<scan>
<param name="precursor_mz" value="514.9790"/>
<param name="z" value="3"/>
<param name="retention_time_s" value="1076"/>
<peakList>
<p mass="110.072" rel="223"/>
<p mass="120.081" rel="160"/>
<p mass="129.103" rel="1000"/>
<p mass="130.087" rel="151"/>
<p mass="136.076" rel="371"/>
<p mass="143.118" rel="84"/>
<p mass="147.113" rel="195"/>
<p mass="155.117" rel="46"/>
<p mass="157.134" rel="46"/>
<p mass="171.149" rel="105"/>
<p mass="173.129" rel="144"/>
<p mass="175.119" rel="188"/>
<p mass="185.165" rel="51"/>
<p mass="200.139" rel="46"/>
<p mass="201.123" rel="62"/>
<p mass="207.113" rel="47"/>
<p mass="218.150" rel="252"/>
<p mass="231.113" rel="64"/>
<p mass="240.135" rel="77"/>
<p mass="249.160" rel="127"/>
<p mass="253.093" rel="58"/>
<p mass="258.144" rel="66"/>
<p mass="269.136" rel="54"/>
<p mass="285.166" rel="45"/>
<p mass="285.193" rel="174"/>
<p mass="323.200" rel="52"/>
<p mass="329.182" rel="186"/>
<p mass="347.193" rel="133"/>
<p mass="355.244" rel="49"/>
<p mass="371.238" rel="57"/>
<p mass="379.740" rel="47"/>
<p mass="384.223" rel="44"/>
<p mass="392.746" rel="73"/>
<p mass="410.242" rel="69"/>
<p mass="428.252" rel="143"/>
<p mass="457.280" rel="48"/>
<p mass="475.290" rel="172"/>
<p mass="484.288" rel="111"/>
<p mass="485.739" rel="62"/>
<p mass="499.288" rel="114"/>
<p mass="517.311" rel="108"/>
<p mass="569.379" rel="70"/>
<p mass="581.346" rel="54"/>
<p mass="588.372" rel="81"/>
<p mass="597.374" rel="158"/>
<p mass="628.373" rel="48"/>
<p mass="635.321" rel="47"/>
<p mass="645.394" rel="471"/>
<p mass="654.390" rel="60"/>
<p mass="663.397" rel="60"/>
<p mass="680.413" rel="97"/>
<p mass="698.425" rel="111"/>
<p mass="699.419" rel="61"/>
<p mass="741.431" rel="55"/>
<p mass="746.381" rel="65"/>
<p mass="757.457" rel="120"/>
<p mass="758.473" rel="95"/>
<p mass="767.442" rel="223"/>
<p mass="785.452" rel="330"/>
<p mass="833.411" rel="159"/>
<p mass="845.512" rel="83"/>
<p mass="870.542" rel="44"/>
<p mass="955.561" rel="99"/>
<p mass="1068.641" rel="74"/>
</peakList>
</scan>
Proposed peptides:
#1 VVRELTSLGLKEAK, probability 0.99
Modifications: none | Calculated mass: 1541.9141 Da | Error: +0.7 ppm | Bond coverage: 11 of 13 | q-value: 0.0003 | Taxon: Nitrospira moscoviensis | Precursor neutral mass: 1541.915 Da
Interpreted peaks: 129.103 [y1-H2O], 130.087 [y1-NH3], 147.113 [y1], 171.149 [a2], 200.139 [y2-H2O], 201.123 [y2-NH3], 218.150 [y2], 240.135 [internal KE-H2O], 258.144 [internal KE], 323.200 [y6^2+], 329.182 [y3-H2O], 347.193 [y3], 355.244 [b3], 379.740 [y7^2+], 384.223 [b7-H2O^2+], 428.252 [internal GLKE], 457.280 [y4-H2O], 475.290 [y4], 484.288 [b4], 569.379 [a5], 588.372 [y5], 597.374 [b5], 628.373 [y6-NH3], 645.394 [y6], 654.390 [b12-H2O^2+], 663.397 [b12^2+], 680.413 [b6-H2O], 698.425 [b6], 757.457 [a7], 758.473 [y7], 767.442 [b7-H2O], 785.452 [b7], 845.512 [y8], 955.561 [b9], 1068.641 [b10]

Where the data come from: The sample was prepared from Nitrospira moscoviensis. Conditions of this sample: strain: M-1; genome: NZ_CP011801.1; material: cells; medium: NOB mineral salts medium with nitrite; setting: membrane bioreactor, steady state; extract: membrane protein fraction (DDM solubilised). The protease here was trypsin. Instrument = Q Exactive.